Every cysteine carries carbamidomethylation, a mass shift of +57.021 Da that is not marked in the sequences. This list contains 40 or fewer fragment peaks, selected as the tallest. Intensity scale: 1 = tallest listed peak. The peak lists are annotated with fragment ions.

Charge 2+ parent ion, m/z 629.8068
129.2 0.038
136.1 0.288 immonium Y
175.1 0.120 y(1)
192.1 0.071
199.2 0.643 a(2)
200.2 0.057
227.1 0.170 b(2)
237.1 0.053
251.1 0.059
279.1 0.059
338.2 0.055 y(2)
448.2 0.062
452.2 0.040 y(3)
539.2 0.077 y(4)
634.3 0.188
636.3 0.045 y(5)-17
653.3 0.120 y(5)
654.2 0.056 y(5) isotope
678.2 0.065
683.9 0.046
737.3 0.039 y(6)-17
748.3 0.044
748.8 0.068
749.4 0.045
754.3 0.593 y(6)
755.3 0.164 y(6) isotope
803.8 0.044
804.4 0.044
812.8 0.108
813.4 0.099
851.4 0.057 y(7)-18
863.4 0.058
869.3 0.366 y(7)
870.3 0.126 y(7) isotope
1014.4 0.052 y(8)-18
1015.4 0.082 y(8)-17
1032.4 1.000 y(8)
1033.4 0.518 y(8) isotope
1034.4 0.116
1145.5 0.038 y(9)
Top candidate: LIYDTNSNYR
Confidence: very high
Monoisotopic mass: 1257.5990 Da
Precursor error: +0.1 ppm
Intensity explained: 78%
Cleavages seen: 9 of 9
Species: Trichodesmium erythraeum

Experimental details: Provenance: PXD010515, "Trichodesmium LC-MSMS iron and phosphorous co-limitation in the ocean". Taxonomy: Trichodesmium erythraeum IMS101. Recorded for this sample: strain: IMS101. The digest was prepared with trypsin. Which instrument? Orbitrap Fusion. The fragment scans are low resolution (about ±0.5 m/z).